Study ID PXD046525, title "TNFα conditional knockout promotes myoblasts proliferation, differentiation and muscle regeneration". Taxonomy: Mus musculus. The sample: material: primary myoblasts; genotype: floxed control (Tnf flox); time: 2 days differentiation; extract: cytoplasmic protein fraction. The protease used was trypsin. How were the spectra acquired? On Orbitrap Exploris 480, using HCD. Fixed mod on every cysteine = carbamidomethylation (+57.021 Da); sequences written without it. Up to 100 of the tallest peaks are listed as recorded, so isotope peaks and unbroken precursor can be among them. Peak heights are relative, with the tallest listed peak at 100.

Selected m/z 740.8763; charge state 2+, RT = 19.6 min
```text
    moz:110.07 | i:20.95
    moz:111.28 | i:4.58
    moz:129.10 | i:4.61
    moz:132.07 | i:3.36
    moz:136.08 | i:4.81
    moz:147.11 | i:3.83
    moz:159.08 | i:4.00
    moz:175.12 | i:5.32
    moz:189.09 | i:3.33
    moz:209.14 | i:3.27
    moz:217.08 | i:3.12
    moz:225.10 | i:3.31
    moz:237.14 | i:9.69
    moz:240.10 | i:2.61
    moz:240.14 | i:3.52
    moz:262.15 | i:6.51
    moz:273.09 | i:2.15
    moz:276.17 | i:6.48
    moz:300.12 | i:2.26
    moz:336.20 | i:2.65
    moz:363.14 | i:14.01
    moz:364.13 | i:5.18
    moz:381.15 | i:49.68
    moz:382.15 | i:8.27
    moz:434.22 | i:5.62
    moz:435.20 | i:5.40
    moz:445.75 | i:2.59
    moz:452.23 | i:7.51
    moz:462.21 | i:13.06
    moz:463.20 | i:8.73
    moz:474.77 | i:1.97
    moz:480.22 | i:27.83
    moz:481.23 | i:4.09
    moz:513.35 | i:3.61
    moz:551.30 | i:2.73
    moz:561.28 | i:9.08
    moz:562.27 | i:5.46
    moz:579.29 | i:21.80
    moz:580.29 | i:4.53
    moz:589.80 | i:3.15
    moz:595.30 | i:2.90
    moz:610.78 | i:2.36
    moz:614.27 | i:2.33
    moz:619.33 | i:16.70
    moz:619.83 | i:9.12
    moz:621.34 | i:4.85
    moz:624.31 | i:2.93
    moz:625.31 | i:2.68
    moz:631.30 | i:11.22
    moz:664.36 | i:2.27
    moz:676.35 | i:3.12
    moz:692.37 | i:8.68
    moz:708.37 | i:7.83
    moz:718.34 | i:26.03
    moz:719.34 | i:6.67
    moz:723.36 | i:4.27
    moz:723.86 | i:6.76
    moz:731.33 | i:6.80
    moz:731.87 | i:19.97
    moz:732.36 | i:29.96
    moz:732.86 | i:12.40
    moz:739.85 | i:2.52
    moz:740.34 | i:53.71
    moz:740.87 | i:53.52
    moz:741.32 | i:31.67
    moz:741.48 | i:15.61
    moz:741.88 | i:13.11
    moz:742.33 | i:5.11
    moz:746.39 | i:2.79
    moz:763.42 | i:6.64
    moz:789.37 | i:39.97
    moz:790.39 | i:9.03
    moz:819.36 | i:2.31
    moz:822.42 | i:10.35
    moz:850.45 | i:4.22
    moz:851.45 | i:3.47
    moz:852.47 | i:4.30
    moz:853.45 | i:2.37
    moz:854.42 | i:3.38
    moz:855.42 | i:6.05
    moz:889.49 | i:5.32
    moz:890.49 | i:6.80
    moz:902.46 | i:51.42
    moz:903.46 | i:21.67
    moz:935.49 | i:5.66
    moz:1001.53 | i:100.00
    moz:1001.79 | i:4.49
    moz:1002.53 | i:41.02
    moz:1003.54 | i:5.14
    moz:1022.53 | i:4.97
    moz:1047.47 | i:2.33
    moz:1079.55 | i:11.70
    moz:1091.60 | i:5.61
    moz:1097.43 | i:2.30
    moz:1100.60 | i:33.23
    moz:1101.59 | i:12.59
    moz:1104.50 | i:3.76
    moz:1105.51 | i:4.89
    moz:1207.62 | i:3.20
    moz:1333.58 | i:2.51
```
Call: ENHVVLASPEETR (firm, 99%)
Mods: none
Precursor error: +4.2 ppm
Share of listed intensity explained: 64%
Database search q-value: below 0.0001
Protein's organism: Mus musculus
Neutral mass: 1479.738 Da
Peak annotations: 110.07 immonium H, 159.08 internal-AS, 175.12 y1+, 209.14 internal-HV-CO, 237.14 internal-HV, 276.17 y2+, 336.20 internal-HVV, 363.14 b3-H2O+, 364.13 b3-NH3+, 381.15 b3+, 382.15 b3+ iso1, 452.23 a4+, 462.21 b4-H2O+, 463.20 b4-NH3+, 480.22 b4+, 481.23 b4+ iso1, 551.30 a5+, 561.28 b5-H2O+, 579.29 b5+, 580.29 b5+ iso1, 614.27 y5-NH3+, 619.33 y11++, 619.83 y11++ iso1, 631.30 y5+, 676.35 y12++, 692.37 b6+, 718.34 y6+, 719.34 y6+ iso1, 731.87 precursor-H2O++, 732.36 precursor-NH3++, 732.86 precursor-NH3++ iso1, 746.39 b7-NH3+, 763.42 b7+, 789.37 y7+, 850.45 b8+, 851.45 b8+ iso1, 902.46 y8+, 903.46 y8+ iso1, 1001.53 y9+, 1002.53 y9+ iso1, 1003.54 y9+ iso2, 1100.60 y10+, 1101.59 y10+ iso1